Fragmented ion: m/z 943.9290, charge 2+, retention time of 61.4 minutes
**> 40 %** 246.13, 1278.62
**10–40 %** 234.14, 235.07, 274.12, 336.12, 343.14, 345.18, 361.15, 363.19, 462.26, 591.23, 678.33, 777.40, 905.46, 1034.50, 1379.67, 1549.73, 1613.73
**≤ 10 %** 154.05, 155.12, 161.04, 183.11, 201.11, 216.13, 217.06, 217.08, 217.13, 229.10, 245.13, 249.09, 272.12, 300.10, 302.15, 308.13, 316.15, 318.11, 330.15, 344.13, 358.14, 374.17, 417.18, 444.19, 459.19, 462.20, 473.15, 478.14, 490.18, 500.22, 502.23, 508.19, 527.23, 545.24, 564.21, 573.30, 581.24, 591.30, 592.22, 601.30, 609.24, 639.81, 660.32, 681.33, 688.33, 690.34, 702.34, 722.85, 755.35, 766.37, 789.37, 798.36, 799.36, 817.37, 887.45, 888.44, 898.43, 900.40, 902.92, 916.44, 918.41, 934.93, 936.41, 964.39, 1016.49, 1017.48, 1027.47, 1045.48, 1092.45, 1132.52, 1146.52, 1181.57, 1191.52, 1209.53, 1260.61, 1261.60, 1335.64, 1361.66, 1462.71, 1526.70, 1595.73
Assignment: C[+57.0215]LSM[+15.9949]TPFEQVSEVESK, very strong
Chemical formula: C79H127N19O30S2
Calculated mass: 1885.8438 Da
Error: -0.2 ppm
Share of listed intensity explained: 85%
Bond coverage: 13 of 15
From protein: pyruvate dehydrogenase (NADP(+)) (EHI_051060, C4LTX6)
Precursor neutral mass: 1885.843 Da
Residues whose order the peaks leave open: C1-L2, S15-K16
What each peak is: y2-H2O = 216.13 | internal SM[+15.9949]-H2O = 217.06 | internal SE = 217.08 | internal PF-CO = 217.13 | y2 = 234.14 | internal SM[+15.9949] = 235.07 | internal PF = 245.13 | a2 = 246.13 | internal M[+15.9949]T = 249.09 | b2 = 274.12 | internal VSE = 316.15 | internal SM[+15.9949]T-H2O = 318.11 | internal SM[+15.9949]T = 336.12 | b3-H2O = 343.14 | y3-H2O = 345.18 | b3 = 361.15 | y3 = 363.19 | internal PFE = 374.17 | b4-CH4SO = 444.19 | y4 = 462.26 | b4-H2O = 490.18 | internal PFEQ = 502.23 | b4 = 508.19 | b5-CH4SO = 545.24 | a5 = 581.24 | b5-H2O = 591.23 | y5 = 591.30 | internal PFEQV = 601.30 | b5 = 609.24 | y11(2+) = 639.81 | y6-H2O = 660.32 | y6 = 678.33 | y12-H2O(2+) = 681.33 | internal PFEQVS = 688.33 | y12(2+) = 690.34 | y13-NH3(2+) = 755.35 | y7 = 777.40 | y14-H2O(2+) = 798.36 | y8-H2O = 887.45 | y8-NH3 = 888.44 | y8 = 905.46 | b8-CH4SO = 918.41 | precursor-H2O(2+) = 934.93 | b8-H2O = 964.39 | y9-H2O = 1016.49 | y9 = 1034.50 | b9-H2O = 1092.45 | y10 = 1181.57 | b10-H2O = 1191.52 | b10 = 1209.53 | y11-H2O = 1260.61 | y11-NH3 = 1261.60 | y11 = 1278.62 | y12-H2O = 1361.66 | y12 = 1379.67 | y13-CH4SO = 1462.71 | y13 = 1526.70 | y14-CH4SO = 1549.73 | y14-H2O = 1595.73 | y14 = 1613.73

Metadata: The sample was sourced from Entamoeba histolytica HM-1:IMSS. Recorded for this sample: strain: HM-1:IMSS; material: trophozoites; genotype: empty vector (pEhEx-HA mock); treatment: DSP crosslinking; medium: BIS medium; extract: anti-HA co-immunoprecipitation eluate. Digestion enzyme: trypsin. Mass spectrometer: Orbitrap Fusion Lumos.